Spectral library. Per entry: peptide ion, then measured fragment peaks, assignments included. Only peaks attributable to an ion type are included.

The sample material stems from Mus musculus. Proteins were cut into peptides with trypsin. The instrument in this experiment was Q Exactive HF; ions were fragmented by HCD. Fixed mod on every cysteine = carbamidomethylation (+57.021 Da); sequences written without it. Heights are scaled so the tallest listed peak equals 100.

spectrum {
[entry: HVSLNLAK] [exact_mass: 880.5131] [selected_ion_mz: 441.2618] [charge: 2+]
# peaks
(129.102 | 100) y1-H2O;
(130.086 | 54) y1-NH3;
(147.112 | 68) y1;
(200.139 | 15) y2-H2O;
(201.123 | 21) y2-NH3;
(209.139 | 83) a2;
(218.149 | 23) y2;
(237.133 | 52) b2;
(315.165 | 23) internal SLN;
(324.164 | 6) b3;
(419.239 | 35) b4-H2O;
(428.248 | 8) y4-NH3;
(437.245 | 6) b4;
(523.296 | 7) a5;
(551.290 | 69) b5;
(645.390 | 21) y6;
(664.377 | 21) b6;
(744.453 | 13) y7
}
Chance of being right: 99%

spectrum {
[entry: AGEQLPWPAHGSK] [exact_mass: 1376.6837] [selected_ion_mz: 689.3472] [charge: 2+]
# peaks
(129.066 | 11) b2;
(129.102 | 100) y1-H2O;
(130.086 | 33) y1-NH3;
(147.113 | 49) y1;
(216.133 | 10) y2-H2O;
(234.144 | 30) y2;
(240.096 | 9) b3-H2O;
(258.108 | 10) b3;
(386.167 | 9) b4;
(879.437 | 41) b8;
(992.521 | 9) y9
}
Chance of being right: 99%